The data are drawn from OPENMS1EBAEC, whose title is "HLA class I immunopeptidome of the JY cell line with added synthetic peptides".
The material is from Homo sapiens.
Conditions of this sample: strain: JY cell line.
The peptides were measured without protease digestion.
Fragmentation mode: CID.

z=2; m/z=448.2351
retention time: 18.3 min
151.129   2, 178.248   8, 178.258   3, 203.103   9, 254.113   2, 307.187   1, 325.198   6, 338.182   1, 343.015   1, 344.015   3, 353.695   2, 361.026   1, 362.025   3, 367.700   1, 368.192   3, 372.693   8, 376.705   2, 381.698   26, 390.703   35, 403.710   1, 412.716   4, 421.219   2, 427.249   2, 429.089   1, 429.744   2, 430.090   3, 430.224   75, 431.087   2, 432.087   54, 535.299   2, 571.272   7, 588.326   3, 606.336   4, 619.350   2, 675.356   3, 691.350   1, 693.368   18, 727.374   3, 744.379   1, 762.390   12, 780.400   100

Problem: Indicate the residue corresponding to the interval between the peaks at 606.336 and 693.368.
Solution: The difference is 87.032, which corresponds to serine (S), residue mass 87.032.

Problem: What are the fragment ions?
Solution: 203.10 y2 +SP; 571.27 y6; 727.37 y7 +R; 412.72 y8^2 +P; 325.20 b3 +APR; 606.34 b6 +PPS; 693.37 b7 +S; 780.40 b8 +S; 390.70 b8^2; 403.71 y8-H2O^2; 307.19 b3-H2O; 588.33 b6-H2O; 675.36 b7-H2O; 338.18 b7-H2O^2; 762.39 b8-H2O; 381.70 b8-H2O^2; 535.30 int(PRPPS)

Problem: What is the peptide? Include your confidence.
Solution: APRPPSSSP
Assignment confidence: 99%

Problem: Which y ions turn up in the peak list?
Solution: y2, y6, y7 and y8.